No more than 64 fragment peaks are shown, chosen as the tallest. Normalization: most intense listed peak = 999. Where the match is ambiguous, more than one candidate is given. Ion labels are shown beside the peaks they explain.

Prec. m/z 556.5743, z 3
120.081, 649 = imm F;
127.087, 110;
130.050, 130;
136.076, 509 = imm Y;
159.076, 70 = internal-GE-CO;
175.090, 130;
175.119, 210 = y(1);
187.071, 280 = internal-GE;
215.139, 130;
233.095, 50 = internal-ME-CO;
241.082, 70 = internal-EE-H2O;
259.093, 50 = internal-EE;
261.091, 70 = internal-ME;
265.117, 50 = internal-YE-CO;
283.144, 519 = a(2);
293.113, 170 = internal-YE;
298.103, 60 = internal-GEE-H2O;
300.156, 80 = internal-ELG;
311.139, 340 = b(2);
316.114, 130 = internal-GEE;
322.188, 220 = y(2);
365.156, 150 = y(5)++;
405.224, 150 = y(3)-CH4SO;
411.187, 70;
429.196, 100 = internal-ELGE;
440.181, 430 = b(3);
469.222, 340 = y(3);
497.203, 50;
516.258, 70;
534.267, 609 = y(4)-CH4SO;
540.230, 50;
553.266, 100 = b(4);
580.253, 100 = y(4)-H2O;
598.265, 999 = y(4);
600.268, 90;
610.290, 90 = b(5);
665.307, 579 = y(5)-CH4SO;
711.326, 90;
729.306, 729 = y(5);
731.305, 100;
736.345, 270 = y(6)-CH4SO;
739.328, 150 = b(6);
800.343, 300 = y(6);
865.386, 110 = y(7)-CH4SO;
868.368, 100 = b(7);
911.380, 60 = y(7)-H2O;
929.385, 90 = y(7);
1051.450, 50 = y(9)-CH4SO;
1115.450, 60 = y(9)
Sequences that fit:
1. FYELGEEAMEM[Oxidation]FR (very high)
Modified residues: oxidation on M11
Formula: C74H106N16O24S2
Calculated mass: 1666.7007 Da
Error: +0.2 ppm
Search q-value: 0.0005
Measured neutral mass: 1666.701 Da
Stretches of unproven order: F1-Y2

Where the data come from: The sample originates from Mus musculus. Conditions of this sample: material: brain. The peptides result from digestion with trypsin. MS instrument: Q Exactive.